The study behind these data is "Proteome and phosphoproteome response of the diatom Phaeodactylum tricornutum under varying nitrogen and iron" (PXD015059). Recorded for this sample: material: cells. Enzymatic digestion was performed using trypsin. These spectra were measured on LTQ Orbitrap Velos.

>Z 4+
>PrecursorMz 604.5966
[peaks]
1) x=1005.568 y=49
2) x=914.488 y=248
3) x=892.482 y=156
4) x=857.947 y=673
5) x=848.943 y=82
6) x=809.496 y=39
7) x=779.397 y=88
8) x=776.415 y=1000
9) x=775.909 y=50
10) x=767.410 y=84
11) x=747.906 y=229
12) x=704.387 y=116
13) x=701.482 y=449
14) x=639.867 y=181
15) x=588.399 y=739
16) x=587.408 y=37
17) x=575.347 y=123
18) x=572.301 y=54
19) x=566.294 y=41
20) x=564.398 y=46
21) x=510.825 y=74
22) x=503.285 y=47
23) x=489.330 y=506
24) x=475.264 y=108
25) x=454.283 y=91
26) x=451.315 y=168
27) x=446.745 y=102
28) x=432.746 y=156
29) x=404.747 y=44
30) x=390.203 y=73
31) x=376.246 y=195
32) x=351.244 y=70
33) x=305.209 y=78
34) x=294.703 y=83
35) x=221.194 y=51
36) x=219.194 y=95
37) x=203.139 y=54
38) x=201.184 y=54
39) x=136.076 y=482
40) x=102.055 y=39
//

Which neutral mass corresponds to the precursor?
Neutral mass = 4 × (m/z − 1.00728) = 2414.357 Da.

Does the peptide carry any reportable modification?
Yes, modified as follows: an iTRAQ 8-plex tag on the N-terminus and an iTRAQ 8-plex tag on K12.

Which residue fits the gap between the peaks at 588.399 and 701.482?
The gap is 113.083, which matches leucine or isoleucine (L/I), residue mass 113.084.

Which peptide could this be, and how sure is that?
[iTRAQ8plex]-ALVLYGSEEELK[iTRAQ8plex]SAAAR 0.99

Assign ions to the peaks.
y12^2 776.415 | b3 588.399 | y13^2 857.947 | b2 489.330 | Y immonium 136.076 | b4 701.482 | y14^2 914.488 | y11^2 747.906 | b1 376.246 | y9^2 639.867 | y8^2 575.347 | y10^2 704.387 | y5 475.264 | y6^2 454.283 | y12-18^2 767.410 | y13-18^2 848.943 | tag ion 305.209 | y7^2 510.825 | y13^3 572.301 | b13-18^2 1005.568 | E immonium 102.055

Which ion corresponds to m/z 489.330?
The ion at m/z 489.330 is b2, corresponding to the first 2 residues (AL), charge 1+.